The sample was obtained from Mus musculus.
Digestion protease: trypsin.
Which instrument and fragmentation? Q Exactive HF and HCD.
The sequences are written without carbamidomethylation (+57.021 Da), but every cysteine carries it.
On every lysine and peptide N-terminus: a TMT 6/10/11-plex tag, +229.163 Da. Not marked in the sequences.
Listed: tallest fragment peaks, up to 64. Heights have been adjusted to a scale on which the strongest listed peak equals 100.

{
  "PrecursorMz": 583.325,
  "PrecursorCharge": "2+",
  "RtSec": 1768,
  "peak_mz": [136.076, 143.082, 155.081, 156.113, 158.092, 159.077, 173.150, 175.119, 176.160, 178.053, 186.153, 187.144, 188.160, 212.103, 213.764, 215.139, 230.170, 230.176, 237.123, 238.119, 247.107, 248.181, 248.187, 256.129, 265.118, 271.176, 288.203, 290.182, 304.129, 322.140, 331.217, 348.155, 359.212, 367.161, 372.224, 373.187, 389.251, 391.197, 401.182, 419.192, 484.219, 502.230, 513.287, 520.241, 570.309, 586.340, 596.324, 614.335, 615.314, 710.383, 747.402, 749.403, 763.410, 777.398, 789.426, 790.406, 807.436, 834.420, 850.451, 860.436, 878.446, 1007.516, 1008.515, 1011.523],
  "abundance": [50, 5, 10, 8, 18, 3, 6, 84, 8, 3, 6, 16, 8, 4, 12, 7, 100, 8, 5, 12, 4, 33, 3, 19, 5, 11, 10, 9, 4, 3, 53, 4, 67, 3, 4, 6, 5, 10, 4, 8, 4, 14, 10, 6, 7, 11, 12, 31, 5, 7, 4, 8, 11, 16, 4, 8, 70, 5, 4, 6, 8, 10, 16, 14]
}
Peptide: EPGTYTLR, 0.99
Molecular formula: C49[13C]4H85N12[15N]O16
Calculated mass: 1164.6342 Da
Bonds covered: 7 of 7
Protein's organism: Mus musculus
Interpreted peaks: 136.076 [imm(Y)] | 155.081 [int PG] | 158.092 [y1-NH3] | 159.077 [int GT] | 175.119 [y1] | 187.144 [int TL-CO] | 215.139 [int TL] | 230.170 [intact tag] | 237.123 [int TY-CO] | 238.119 [int PGT-H2O] | 247.107 [int TY-H2O] | 256.129 [int PGT] | 265.118 [int TY] | 271.176 [y2-NH3] | 288.203 [y2] | 304.129 [int GTY-H2O] | 322.140 [int GTY] | 331.217 [a1] | 359.212 [b1] | 372.224 [y3-NH3] | 389.251 [y3] | 419.192 [int PGTY] | 513.287 [b3] | 520.241 [int PGTYT] | 586.340 [a4] | 596.324 [b4-H2O] | 614.335 [b4] | 710.383 [y6] | 749.403 [a5] | 777.398 [b5] | 789.426 [y7-H2O] | 790.406 [y7-NH3] | 807.436 [y7] | 850.451 [a6] | 860.436 [b6-H2O] | 878.446 [b6]